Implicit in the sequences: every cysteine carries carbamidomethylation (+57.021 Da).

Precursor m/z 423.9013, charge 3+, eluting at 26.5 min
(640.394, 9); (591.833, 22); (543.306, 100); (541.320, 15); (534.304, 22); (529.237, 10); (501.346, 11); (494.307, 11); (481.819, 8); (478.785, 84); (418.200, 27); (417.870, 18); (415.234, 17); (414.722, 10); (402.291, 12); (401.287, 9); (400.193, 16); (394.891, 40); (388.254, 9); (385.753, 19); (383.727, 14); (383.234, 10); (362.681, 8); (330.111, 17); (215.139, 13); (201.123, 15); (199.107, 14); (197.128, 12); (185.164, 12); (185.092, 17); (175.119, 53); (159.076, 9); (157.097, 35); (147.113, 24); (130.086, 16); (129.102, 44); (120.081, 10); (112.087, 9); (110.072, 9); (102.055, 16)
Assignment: SPEGELVVQRR (prob. 99%)
Molecular formula: C53H92N18O18
Calculated mass: 1268.6837 Da
Explained intensity: 53%
Residues whose order the peaks leave open: G4-E5, L6-R10
Interpreted peaks:
(640.394, 9) (y5-NH3); (591.833, 22) (y10 2+); (543.306, 100) (y9 2+); (541.320, 15) (y4-NH3); (534.304, 22) (y9-H2O 2+); (529.237, 10) (unknown); (501.346, 11) (unknown); (494.307, 11) (unknown); (481.819, 8) (unknown); (478.785, 84) (y8 2+); (418.200, 27) (unknown); (417.870, 18) (unknown); (415.234, 17) (unknown); (414.722, 10) (unknown); (402.291, 12) (unknown); (401.287, 9) (unknown); (400.193, 16) (unknown); (394.891, 40) (y10 3+); (388.254, 9) (unknown); (385.753, 19) (y6 2+); (383.727, 14) (unknown); (383.234, 10) (unknown); (362.681, 8) (unknown); (330.111, 17) (unknown); (215.139, 13) (unknown); (201.123, 15) (unknown); (199.107, 14) (unknown); (197.128, 12) (unknown); (185.164, 12) (unknown); (185.092, 17) (b2); (175.119, 53) (y1); (159.076, 9) (unknown); (157.097, 35) (a2); (147.113, 24) (unknown); (130.086, 16) (unknown); (129.102, 44) (unknown); (120.081, 10) (unknown); (112.087, 9) (immonium R-NH3); (110.072, 9) (unknown); (102.055, 16) (immonium E)

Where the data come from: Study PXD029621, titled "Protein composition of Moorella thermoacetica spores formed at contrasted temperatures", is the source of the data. Derived from Moorella thermoacetica ATCC 39073. Recorded for this sample: strain: ATCC 39073; material: spores; treatment: sporulation at 55 °C; medium: meat liver agar; extract: total spore protein extract. Protease: trypsin. The peptide ions were fragmented by HCD; the mass spectrometer was Exactive Plus.